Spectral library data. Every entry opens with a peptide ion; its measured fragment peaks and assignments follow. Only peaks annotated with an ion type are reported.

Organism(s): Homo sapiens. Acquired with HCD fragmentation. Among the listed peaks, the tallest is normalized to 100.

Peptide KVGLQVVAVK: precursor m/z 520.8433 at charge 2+
  {129.102, 100%} (y1-H2O)
  {130.086, 18%} (y1-NH3)
  {147.112, 35%} (y1)
  {210.159, 4%} (b2-H2O)
  {211.143, 4%} (b2-NH3)
  {228.170, 10%} (b2)
  {246.180, 27%} (y2)
  {270.180, 3%} (internal VGL)
  {299.170, 7%} (internal GLQ)
  {317.217, 13%} (y3)
  {362.739, 4%} (b7++)
  {416.284, 9%} (y4)
  {512.331, 17%} (p-NH3++)
  {515.352, 5%} (y5)
  {526.335, 3%} (b5)
  {608.380, 3%} (b6-NH3)
  {625.401, 11%} (b6)
  {643.412, 9%} (y6)
  {724.467, 11%} (b7)
  {756.498, 3%} (y7)
  {778.476, 4%} (b8-NH3)
  {795.506, 25%} (b8)
  {813.515, 76%} (y8)
  {894.573, 14%} (b9)
  {912.585, 39%} (y9)
Posterior probability: 99%